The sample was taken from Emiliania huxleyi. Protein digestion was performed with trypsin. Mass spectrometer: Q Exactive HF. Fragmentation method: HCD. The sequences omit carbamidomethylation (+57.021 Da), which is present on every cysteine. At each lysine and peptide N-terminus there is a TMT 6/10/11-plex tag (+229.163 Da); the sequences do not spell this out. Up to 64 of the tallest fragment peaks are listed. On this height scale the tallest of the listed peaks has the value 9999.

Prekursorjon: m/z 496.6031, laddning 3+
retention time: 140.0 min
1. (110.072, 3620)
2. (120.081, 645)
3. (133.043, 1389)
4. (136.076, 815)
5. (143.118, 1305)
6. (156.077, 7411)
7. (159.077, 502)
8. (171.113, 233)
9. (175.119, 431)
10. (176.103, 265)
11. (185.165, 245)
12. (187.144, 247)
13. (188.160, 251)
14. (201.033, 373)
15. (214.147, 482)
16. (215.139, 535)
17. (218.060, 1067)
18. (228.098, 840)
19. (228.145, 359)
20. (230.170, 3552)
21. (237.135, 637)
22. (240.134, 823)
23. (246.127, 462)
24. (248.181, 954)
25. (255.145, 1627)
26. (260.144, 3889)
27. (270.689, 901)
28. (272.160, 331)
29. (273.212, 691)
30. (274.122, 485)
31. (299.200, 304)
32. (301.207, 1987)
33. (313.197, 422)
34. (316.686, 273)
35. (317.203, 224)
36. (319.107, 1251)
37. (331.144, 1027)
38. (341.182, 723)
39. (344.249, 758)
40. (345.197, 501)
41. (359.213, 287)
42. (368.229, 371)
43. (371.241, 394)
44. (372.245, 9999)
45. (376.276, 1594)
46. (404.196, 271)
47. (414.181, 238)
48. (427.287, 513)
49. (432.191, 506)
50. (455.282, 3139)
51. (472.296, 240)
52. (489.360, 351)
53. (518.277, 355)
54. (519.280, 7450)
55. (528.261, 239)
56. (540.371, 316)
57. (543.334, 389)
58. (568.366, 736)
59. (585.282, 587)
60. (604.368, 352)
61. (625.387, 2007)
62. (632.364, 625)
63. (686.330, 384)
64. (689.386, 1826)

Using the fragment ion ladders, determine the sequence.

Charge 3+ and m/z 496.6031 put the neutral mass of the precursor at 1486.787 Da.

From the C-terminus, the y series, with water plus one proton (19.018) as its origin:
y1 156.077: +137.059 = H
y2 255.145: +99.068 = V
y3 368.229: +113.084 = L/I
y4 528.261: +160.032 = C(+57.02)
y5 585.282: +57.021 = G
y6 686.330: +101.048 = T
Step from the last y ion to MH+: 801.46 = an unread stretch

From a start of one proton (1.007), the b ions read from the N-terminal end:
b1 301.207: +300.200 = A with the terminal +229.16
b2 372.245: +71.038 = A
b3 519.280: +147.035 = M(+15.99)
b4 632.364: +113.084 = L/I
b5 689.386: +57.022 = G

Across the two ladders, b 689.386 to the complement of y 686.330: 113.09 = L/I

AAM[Oxidation]LGITGCLVH, calculated mass 1486.784 Da, is the peptide that was matched. The mass differences alone cannot distinguish L from I.

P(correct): 99%
Annotation:
y1 156.077
y2 255.145
y3 368.229
y4 528.261
y5 585.282
y6 686.330
b1 301.207
b2 372.245
b3 519.280
b4 632.364
b5 689.386
y2-18 237.135
b3-64 455.282
b4-64 568.366
b5-64 625.387
a1 273.212
a2 344.249
a4 604.368
int. LG-28 143.118
int. TG 159.077
int. LG 171.113
int. IT-28 187.144
int. IT 215.139
int. GC 218.060
int. CL-28 246.127
int. GIT 272.160
int. CL 274.122
int. TGC 319.107
int. GCL 331.144
int. ITGC 432.191
imm. H 110.072
imm. C(cam) 133.043
intact tag 230.170